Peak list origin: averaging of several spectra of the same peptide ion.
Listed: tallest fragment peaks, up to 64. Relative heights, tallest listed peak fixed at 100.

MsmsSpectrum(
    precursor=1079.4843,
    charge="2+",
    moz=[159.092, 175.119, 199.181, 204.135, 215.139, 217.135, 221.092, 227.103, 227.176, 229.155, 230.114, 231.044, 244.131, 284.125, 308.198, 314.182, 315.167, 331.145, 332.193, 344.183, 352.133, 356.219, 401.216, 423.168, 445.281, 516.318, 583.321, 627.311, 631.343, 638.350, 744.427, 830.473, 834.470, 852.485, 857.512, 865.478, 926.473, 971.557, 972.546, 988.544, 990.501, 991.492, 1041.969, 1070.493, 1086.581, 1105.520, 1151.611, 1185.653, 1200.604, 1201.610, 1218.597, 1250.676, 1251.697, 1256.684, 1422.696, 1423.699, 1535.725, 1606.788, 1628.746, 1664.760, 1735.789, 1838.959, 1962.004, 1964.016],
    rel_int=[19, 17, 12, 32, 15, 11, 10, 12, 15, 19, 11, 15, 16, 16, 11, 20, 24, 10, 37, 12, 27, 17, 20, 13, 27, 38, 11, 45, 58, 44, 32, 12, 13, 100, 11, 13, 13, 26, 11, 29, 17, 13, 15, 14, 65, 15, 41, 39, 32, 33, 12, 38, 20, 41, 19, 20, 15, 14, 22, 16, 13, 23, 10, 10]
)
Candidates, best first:
  YGMAAC(+305.07)AVDNLIDALQGK (prob. 99%)
Modifications: glutathionylation on C6
Intensity explained: 39%
Source protein: Glyoxylate/hydroxypyruvate reductase B (ghrB, P37666)
Organism: Escherichia coli
Interpreted peaks:
y2 204.135
b2 221.092
y3-H2O 314.182
y3-NH3 315.167
internal GMAA 331.145
y3 332.193
b3 352.133
b4 423.168
y4 445.281
y5 516.318
y6 631.343
y7 744.427
y8 857.512
y9 971.557
y9+i 972.546
precursor-H2O²⁺ 1070.493
y10 1086.581
y11 1185.653
y12 1256.684
y13 1664.760
y14 1735.789

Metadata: Origin (species): Escherichia coli. Tandem mass spectra were obtained by HCD.